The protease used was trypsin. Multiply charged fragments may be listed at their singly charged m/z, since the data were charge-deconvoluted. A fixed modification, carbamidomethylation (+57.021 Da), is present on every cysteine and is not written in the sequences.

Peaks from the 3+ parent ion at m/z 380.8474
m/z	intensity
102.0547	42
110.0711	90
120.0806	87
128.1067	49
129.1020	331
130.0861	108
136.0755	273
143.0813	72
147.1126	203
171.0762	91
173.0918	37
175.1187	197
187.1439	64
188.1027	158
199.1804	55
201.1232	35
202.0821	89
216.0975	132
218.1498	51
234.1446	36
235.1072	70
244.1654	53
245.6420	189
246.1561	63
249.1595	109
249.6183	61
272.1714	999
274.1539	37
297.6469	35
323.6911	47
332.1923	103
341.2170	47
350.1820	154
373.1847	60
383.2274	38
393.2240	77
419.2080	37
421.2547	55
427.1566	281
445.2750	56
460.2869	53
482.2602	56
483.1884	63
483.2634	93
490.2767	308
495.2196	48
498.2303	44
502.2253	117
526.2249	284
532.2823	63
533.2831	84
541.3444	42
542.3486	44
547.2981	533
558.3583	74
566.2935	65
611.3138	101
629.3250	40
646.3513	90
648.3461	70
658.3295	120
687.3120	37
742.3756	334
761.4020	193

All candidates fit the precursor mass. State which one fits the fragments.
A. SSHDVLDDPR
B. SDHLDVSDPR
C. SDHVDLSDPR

SSHDVLDDPR, option A.

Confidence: firm, 99%
Explained peaks: {"imm. H": 110.07, "y1": 175.12, "y2": 272.17, "b4": 427.16, "a5": 498.23, "y4": 502.23, "b5": 526.22}